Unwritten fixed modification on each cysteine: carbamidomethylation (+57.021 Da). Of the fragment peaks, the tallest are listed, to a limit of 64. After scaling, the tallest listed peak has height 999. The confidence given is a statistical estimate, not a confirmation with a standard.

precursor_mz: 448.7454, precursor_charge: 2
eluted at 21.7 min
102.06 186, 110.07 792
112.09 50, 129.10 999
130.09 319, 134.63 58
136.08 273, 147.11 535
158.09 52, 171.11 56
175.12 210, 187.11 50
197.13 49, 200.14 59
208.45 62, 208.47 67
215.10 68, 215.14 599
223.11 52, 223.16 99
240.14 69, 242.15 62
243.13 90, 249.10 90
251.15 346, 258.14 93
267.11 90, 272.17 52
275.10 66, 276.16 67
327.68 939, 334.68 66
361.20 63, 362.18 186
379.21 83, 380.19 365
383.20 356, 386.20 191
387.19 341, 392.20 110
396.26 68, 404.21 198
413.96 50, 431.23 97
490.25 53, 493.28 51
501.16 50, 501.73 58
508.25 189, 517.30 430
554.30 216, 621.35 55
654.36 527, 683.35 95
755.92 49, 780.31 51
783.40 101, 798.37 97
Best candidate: LEHLQEK
Confidence in the match: 0.65
Not ruled out: IEHLQEK (0.30)
The sequence fits with Ile and with Leu.
Precursor neutral mass: 895.476 Da
Peak labels for the first candidate:
102.06 186 [immonium E], 110.07 792 [immonium H]
112.09 50 [?], 129.10 999 [y1-H2O+]
130.09 319 [y1-NH3+], 134.63 58 [?]
136.08 273 [?], 147.11 535 [y1+]
158.09 52 [?], 171.11 56 [?]
175.12 210 [?], 187.11 50 [?]
197.13 49 [?], 200.14 59 [?]
208.45 62 [?], 208.47 67 [?]
215.10 68 [?], 215.14 599 [a2+]
223.11 52 [?], 223.16 99 [internal-HL-CO]
240.14 69 [?], 242.15 62 [internal-LQ]
243.13 90 [b2+], 249.10 90 [internal-EH-H2O]
251.15 346 [internal-HL], 258.14 93 [y2-H2O+]
267.11 90 [internal-EH], 272.17 52 [?]
275.10 66 [?], 276.16 67 [y2+]
327.68 939 [y5++], 334.68 66 [?]
361.20 63 [?], 362.18 186 [b3-H2O+]
379.21 83 [internal-HLQ], 380.19 365 [b3+]
383.20 356 [y6-H2O++], 386.20 191 [y3-H2O+]
387.19 341 [y3-NH3+], 392.20 110 [y6++]
396.26 68 [?], 404.21 198 [y3+]
413.96 50 [?], 431.23 97 [?]
490.25 53 [?], 493.28 51 [b4+]
501.16 50 [?], 501.73 58 [?]
508.25 189 [internal-EHLQ], 517.30 430 [y4+]
554.30 216 [?], 621.35 55 [?]
654.36 527 [y5+], 683.35 95 [?]
755.92 49 [?], 780.31 51 [?]
783.40 101 [y6+], 798.37 97 [?]

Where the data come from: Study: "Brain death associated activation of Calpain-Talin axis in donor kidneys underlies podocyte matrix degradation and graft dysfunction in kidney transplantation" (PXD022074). Sample from Homo sapiens. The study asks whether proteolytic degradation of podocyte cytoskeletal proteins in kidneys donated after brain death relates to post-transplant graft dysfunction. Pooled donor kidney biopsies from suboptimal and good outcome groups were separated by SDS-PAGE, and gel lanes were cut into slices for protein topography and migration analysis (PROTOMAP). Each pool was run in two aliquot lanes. Conditions of this sample: run type: fraction series; material: kidney cortex biopsy, pooled; fraction: gel slice 08. Digestion protease: trypsin. The spectra were recorded on Q Exactive HF.